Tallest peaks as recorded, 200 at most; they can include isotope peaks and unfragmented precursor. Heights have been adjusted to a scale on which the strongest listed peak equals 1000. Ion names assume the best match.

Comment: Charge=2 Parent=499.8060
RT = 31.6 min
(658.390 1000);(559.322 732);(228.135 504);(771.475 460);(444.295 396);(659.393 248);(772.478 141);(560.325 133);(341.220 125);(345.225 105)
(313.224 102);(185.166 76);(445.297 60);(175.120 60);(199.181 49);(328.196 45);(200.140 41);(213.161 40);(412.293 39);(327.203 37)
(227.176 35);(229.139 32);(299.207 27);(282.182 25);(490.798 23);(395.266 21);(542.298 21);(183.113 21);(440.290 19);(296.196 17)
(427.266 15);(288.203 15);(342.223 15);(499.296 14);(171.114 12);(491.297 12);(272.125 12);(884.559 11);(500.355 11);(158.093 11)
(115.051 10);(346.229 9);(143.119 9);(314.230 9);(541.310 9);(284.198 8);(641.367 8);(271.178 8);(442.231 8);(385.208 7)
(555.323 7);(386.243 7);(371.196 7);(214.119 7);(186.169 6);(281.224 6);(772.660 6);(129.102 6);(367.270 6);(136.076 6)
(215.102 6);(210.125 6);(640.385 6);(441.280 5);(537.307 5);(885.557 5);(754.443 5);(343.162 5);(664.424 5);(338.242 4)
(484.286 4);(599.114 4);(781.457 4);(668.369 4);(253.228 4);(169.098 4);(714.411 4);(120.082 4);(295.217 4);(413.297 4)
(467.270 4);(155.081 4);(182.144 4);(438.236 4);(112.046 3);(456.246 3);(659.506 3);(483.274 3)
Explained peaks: 175.120 is y1 | 288.203 is y2 | 345.225 is y3 | 444.295 is y4 | 559.322 is y5 | 658.390 is y6 | 771.475 is y7 | 386.243 is y7(2+) | 884.559 is y8 | 115.051 is b2 | 228.135 is b3 | 341.220 is b4 | 440.290 is b5 | 158.093 is y1-NH3 | 271.178 is y2-NH3 | 328.196 is y3-NH3 | 427.266 is y4-NH3 | 541.310 is y5-H2O | 542.298 is y5-NH3 | 640.385 is y6-H2O | 641.367 is y6-NH3 | 754.443 is y7-NH3 | 210.125 is b3-H2O | 537.307 is b6-H2O | 200.140 is a3 | 313.224 is a4 | 412.293 is a5 | 490.798 is prec-H2O(2+) | 143.119 is GL-CO internal | 171.114 is GL internal | 185.166 is LV-CO internal | 199.181 is LL-CO internal | 213.161 is LV internal | 215.102 is VD internal | 227.176 is LL internal | 272.125 is DVG internal | 284.198 is GLL internal | 371.196 is VDVG internal | 385.208 is DVGL internal | 186.169 is LV-CO internal M+1 | 229.139 is b3 M+1 | 314.230 is a4 M+1 | 342.223 is b4 M+1 | 346.229 is y3 M+1 | 413.297 is a5 M+1 | 445.297 is y4 M+1 | 491.297 is prec-H2O(2+) M+1 | 560.325 is y5 M+1 | 659.393 is y6 M+1 | 772.478 is y7 M+1 | 885.557 is y8 M+1
Ranked matches:
#1 GGLLVDVGLR (confidence 99%)
Modified residues: none | Elemental formula: C44H79N13O13 | Calculated monoisotopic mass: 997.5920 Da

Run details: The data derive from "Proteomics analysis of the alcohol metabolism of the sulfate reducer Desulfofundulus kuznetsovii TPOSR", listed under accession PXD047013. The sample was obtained from Desulfofundulus sp. TPOSR. Sample conditions: strain: TPOSR (DSM 110707); genome: GCF_011393055.1; material: cells; treatment: lactate (20 mM) as electron donor; time: mid-exponential phase. The protease here was trypsin. Fragment spectra were generated by HCD and measured on Orbitrap Exploris 480.